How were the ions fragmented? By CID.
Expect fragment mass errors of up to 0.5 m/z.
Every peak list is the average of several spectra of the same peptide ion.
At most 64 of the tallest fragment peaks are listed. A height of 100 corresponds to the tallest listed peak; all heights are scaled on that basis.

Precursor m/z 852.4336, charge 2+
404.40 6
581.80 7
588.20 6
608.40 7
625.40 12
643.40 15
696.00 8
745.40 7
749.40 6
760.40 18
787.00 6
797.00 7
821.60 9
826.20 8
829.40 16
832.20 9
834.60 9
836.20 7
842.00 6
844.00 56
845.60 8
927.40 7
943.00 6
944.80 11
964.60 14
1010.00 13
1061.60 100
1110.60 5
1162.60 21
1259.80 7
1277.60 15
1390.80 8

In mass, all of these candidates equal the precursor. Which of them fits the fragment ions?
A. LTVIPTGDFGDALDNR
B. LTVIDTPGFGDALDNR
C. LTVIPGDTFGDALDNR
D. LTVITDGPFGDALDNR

Best fit: B

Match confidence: confident
Peak labels:
| m/z | ion |
|---|---|
| 404.40 | y3 +DNR |
| 588.20 | y5 +AL |
| 760.40 | y7 +GD |
| 964.60 | y9 +GF |
| 1061.60 | y10 +P |
| 1162.60 | y11 +T |
| 581.80 | y11^2 |
| 1277.60 | y12 +D |
| 1390.80 | y13 +I |
| 696.00 | y13^2 |
| 745.40 | y14^2 +V |
| 643.40 | b6 |
| 944.80 | b9 +PGF |
| 1259.80 | y12-H2O |
| 787.00 | y15-H2O^2 |
| 625.40 | b6-H2O |